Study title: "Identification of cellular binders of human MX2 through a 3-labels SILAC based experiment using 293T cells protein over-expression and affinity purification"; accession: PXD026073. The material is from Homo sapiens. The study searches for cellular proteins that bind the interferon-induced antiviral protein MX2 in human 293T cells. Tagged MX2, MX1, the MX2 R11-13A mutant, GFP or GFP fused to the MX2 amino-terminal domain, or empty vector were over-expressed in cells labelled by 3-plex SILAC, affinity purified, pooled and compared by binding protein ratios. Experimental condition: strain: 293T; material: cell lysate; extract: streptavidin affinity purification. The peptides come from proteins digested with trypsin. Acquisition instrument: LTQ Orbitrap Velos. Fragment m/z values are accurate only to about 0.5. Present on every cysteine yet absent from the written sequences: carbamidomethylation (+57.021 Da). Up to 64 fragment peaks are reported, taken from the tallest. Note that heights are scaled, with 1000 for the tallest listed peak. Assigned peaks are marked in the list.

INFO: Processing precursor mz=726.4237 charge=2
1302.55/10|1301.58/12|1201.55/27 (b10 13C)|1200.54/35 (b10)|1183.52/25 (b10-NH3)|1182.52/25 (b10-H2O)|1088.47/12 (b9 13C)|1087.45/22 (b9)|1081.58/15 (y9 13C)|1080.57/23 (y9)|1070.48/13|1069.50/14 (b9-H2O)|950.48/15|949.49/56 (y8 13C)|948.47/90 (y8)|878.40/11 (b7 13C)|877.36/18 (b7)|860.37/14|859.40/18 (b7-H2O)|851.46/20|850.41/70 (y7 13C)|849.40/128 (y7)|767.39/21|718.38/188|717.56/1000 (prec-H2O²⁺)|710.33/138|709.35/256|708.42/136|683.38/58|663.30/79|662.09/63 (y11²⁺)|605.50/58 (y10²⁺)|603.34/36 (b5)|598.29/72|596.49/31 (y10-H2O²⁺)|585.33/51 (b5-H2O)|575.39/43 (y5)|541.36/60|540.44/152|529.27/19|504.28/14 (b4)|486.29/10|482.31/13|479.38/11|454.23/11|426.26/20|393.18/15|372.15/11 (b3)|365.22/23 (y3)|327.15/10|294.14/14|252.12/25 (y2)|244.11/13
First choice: ELEK[+4.0251]VCNPIITK[+4.0251], probability 0.99
Molecular formula: C63H102[2H]8N16O20S
Calculated mass: 1450.8305 Da
Precursor error: +1.6 ppm
Bonds covered: 8 of 11
Taxon: Homo sapiens